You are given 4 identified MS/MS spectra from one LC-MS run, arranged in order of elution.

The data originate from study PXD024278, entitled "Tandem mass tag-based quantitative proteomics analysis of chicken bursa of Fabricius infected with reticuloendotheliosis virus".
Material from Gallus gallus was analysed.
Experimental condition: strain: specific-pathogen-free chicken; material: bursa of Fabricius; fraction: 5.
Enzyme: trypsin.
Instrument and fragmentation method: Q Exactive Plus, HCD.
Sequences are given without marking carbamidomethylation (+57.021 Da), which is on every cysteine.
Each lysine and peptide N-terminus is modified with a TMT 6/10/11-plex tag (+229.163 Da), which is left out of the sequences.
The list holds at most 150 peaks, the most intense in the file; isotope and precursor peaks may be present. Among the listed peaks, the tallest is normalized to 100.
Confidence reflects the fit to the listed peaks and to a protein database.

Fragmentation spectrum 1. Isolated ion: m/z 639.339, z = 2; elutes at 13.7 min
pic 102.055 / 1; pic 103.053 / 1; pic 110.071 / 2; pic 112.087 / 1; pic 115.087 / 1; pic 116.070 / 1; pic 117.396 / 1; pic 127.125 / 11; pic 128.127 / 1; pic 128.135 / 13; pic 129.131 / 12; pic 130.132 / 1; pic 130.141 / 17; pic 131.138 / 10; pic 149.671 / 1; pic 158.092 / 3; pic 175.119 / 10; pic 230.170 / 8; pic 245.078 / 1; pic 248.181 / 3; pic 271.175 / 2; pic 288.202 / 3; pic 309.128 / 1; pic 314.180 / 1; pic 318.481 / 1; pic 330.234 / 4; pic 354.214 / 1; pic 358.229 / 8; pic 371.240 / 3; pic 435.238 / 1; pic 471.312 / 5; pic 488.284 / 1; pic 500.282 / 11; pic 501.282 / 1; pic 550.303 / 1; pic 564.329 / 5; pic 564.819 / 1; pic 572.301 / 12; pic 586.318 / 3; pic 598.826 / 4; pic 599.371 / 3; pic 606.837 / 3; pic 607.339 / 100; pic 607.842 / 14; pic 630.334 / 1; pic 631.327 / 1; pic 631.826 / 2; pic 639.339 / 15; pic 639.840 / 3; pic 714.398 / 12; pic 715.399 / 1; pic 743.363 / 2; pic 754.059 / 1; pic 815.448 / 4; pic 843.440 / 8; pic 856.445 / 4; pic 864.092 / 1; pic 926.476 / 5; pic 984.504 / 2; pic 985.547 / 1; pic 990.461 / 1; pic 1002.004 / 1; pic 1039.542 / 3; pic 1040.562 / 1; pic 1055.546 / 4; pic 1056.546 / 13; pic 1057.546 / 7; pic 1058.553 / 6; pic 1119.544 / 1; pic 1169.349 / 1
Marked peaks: {"175.119": "y1", "288.202": "y2", "435.238": "y3", "358.229": "b1", "471.312": "b2", "599.371": "b3", "714.398": "b4", "843.440": "b5", "158.092": "y1-NH3", "271.175": "y2-NH3", "371.240": "y3-CH4SO", "500.282": "y4-CH4SO", "743.363": "y6-CH4SO", "856.445": "y7-CH4SO", "926.476": "b6-CH4SO", "330.234": "a1", "815.448": "a5", "607.339": "parent-CH4SO++", "630.334": "parent-H2O++", "639.339": "parent++", "102.055": "imm(E)", "112.087": "imm(R-NH3)", "230.170": "intact tag", "127.125": "reporter", "128.127": "reporter", "128.135": "reporter", "129.131": "reporter", "130.132": "reporter", "130.141": "reporter", "131.138": "reporter", "501.282": "y4-CH4SO M+1", "607.842": "parent-CH4SO++ M+1", "639.840": "parent++ M+1", "715.399": "b4 M+1"}
Top candidate: QLQDEM[Oxidation]LR (0.99)
Formula: C50[13C]4H93N14[15N]O18S
Explained intensity: 77%
Source protein: Lamin-A (LMNA, P13648)
Measured neutral mass: 1276.663 Da

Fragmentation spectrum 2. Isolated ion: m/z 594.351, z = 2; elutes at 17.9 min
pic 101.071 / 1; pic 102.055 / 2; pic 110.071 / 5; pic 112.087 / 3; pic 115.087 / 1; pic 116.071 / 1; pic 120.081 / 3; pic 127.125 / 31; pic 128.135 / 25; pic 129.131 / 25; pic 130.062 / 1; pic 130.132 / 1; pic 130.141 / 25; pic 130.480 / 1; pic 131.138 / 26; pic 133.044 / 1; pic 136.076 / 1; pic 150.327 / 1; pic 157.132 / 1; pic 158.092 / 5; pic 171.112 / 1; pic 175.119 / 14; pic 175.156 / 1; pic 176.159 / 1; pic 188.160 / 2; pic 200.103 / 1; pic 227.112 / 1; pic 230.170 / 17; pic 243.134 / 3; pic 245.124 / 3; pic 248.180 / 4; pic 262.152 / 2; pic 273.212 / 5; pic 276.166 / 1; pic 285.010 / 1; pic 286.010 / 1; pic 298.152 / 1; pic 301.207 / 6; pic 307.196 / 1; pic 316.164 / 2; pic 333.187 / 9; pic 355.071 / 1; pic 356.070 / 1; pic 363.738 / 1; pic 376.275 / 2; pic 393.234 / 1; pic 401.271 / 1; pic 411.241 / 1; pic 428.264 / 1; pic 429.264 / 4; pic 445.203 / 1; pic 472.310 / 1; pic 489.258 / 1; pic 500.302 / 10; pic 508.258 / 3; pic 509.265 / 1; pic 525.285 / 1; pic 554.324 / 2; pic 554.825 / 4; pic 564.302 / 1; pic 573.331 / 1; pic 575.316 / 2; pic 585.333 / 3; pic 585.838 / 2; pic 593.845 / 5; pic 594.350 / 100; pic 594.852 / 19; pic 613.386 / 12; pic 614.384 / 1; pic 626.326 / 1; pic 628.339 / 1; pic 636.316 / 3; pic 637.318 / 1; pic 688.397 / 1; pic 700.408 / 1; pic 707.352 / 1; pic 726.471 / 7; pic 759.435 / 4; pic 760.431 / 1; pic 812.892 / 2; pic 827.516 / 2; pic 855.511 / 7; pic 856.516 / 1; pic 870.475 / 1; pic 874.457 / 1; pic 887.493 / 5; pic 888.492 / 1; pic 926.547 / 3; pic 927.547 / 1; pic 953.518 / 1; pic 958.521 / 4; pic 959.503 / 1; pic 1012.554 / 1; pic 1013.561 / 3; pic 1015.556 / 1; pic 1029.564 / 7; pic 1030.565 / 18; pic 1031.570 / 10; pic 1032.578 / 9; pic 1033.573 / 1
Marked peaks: {"175.119": "y1", "262.152": "y2", "333.187": "y3", "575.316": "y5", "688.397": "y6", "759.435": "y7", "887.493": "y8", "301.207": "b1", "429.264": "b2", "500.302": "b3", "613.386": "b4", "726.471": "b5", "855.511": "b6", "926.547": "b7", "158.092": "y1-NH3", "245.124": "y2-NH3", "316.164": "y3-NH3", "445.203": "y4-NH3", "273.212": "a1", "401.271": "a2", "472.310": "a3", "827.516": "a6", "594.350": "parent++", "200.103": "internal-QA", "243.134": "internal-LE", "101.071": "imm(Q)", "102.055": "imm(E)", "112.087": "imm(R-NH3)", "230.170": "intact tag", "127.125": "reporter", "128.135": "reporter", "129.131": "reporter", "130.132": "reporter", "130.141": "reporter", "131.138": "reporter", "594.852": "parent++ M+1", "614.384": "b4 M+1", "760.431": "y7 M+1", "856.516": "b6 M+1", "888.492": "y8 M+1", "927.547": "b7 M+1"}
Top candidate: AQAILEASR (0.99)
Formula: C48[13C]4H91N14[15N]O16
Explained intensity: 74%
Measured neutral mass: 1186.687 Da

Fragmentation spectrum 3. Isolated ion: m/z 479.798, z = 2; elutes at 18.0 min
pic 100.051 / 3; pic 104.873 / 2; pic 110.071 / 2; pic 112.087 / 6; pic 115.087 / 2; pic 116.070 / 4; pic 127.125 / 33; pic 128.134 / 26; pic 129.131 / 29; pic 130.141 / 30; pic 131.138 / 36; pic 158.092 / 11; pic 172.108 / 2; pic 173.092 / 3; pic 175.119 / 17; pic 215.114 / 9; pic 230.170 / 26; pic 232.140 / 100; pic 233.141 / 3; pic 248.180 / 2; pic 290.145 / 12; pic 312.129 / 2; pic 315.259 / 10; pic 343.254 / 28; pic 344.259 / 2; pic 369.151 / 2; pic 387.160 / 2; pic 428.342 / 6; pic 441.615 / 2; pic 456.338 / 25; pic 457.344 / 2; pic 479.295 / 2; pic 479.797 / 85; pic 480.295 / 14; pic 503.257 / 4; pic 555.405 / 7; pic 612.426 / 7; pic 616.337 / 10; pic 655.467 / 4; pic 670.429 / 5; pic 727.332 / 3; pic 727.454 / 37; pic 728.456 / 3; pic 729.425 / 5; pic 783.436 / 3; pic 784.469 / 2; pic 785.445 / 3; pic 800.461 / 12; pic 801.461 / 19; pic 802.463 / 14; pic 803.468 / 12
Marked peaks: {"175.119": "y1", "232.140": "y2", "503.257": "y5", "616.337": "y6", "343.254": "b1", "456.338": "b2", "555.405": "b3", "612.426": "b4", "727.454": "b5", "784.469": "b6", "158.092": "y1-NH3", "215.114": "y2-NH3", "387.160": "y4-NH3", "315.259": "a1", "428.342": "a2", "479.797": "parent++", "112.087": "imm(R-NH3)", "230.170": "intact tag", "127.125": "reporter", "128.134": "reporter", "129.131": "reporter", "130.141": "reporter", "131.138": "reporter", "233.141": "y2 M+1", "344.259": "b1 M+1", "457.344": "b2 M+1", "480.295": "parent++ M+1", "728.456": "b5 M+1"}
Top candidate: LIVGDGR (0.98)
Formula: C39[13C]4H76N11[15N]O12
Explained intensity: 83%
Source protein: Protein-L-isoaspartate(D-aspartate) O-methyltransferase (PCMT1, Q5F3N1)
Measured neutral mass: 957.581 Da

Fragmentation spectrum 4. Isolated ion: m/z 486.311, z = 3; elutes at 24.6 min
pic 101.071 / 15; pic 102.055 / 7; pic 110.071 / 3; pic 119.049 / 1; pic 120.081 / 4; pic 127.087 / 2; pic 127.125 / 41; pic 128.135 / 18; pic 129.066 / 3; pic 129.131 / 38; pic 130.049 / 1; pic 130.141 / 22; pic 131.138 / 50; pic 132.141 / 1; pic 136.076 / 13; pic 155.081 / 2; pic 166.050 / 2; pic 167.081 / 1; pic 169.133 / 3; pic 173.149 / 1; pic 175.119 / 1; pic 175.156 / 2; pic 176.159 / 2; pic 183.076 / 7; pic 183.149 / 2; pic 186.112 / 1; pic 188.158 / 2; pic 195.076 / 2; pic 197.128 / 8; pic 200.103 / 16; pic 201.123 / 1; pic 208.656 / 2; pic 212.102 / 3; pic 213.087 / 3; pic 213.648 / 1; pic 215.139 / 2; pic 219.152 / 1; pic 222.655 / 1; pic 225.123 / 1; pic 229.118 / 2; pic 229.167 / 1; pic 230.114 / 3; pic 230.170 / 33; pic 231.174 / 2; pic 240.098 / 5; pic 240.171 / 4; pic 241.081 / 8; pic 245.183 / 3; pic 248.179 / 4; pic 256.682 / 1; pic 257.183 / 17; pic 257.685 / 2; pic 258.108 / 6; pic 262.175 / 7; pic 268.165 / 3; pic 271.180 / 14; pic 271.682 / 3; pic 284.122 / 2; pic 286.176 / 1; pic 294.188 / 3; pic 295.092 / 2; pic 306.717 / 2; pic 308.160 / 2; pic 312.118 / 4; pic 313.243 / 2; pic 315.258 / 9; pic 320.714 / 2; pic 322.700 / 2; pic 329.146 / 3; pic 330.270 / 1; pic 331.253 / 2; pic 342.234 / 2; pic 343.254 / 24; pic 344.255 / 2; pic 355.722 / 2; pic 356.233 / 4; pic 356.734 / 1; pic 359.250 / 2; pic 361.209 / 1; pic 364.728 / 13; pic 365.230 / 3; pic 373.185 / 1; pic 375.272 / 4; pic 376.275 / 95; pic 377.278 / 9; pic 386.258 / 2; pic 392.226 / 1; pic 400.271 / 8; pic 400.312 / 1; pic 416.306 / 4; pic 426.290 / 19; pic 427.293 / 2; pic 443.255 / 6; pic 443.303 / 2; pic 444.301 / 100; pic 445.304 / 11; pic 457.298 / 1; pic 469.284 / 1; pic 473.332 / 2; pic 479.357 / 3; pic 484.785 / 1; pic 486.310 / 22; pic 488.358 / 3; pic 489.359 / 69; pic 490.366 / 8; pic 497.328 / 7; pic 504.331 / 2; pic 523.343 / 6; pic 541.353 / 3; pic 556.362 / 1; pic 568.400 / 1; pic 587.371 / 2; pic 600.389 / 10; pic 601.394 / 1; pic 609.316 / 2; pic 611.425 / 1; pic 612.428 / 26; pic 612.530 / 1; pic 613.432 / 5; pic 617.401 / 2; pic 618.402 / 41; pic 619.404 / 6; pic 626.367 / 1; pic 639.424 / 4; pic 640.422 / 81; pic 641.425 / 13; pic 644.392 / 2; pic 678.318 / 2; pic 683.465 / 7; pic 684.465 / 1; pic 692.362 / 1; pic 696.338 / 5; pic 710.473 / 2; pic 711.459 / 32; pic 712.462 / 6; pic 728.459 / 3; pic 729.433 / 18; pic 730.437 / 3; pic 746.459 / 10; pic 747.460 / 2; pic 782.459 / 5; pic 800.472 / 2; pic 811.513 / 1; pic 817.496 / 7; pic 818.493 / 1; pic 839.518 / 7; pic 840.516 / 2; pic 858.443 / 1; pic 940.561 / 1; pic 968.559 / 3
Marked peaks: {"376.275": "y1", "489.359": "y2", "245.183": "y2++", "618.402": "y3", "746.459": "y4", "817.496": "y5", "343.254": "b1", "444.301": "b2", "541.353": "b3", "640.422": "b4", "711.459": "b5", "839.518": "b6", "968.559": "b7", "359.250": "y1-NH3", "600.389": "y3-H2O", "729.433": "y4-NH3", "364.728": "y4-H2O++", "800.472": "y5-NH3", "426.290": "b2-H2O", "523.343": "b3-H2O", "315.258": "a1", "416.306": "a2", "612.428": "a4", "683.465": "a5", "940.561": "a7", "486.310": "parent+++", "169.133": "internal-PV-CO", "197.128": "internal-PV", "200.103": "internal-AQ", "230.114": "internal-QE-CO", "240.098": "internal-QE-H2O", "258.108": "internal-QE", "268.165": "internal-PVA", "329.146": "internal-AQE", "101.071": "imm(Q)", "102.055": "imm(E)", "230.170": "intact tag", "127.125": "reporter", "128.135": "reporter", "129.131": "reporter", "130.141": "reporter", "131.138": "reporter", "132.141": "reporter M+1", "231.174": "intact tag M+1", "344.255": "b1 M+1", "365.230": "y4-H2O++ M+1", "377.278": "y1 M+1", "427.293": "b2-H2O M+1", "445.304": "b2 M+1", "490.366": "y2 M+1", "601.394": "y3-H2O M+1", "613.432": "a4 M+1", "619.404": "y3 M+1", "641.425": "b4 M+1", "684.465": "a5 M+1", "712.462": "b5 M+1", "730.437": "y4-NH3 M+1", "747.460": "y4 M+1", "818.493": "y5 M+1", "840.516": "b6 M+1"}
Top candidate: LTPVAQELK (0.99)
Formula: C61[13C]8H119N13[15N]2O18
Explained intensity: 79%
Source protein: Apolipoprotein A-I (APOA1, P08250)
Measured neutral mass: 1455.911 Da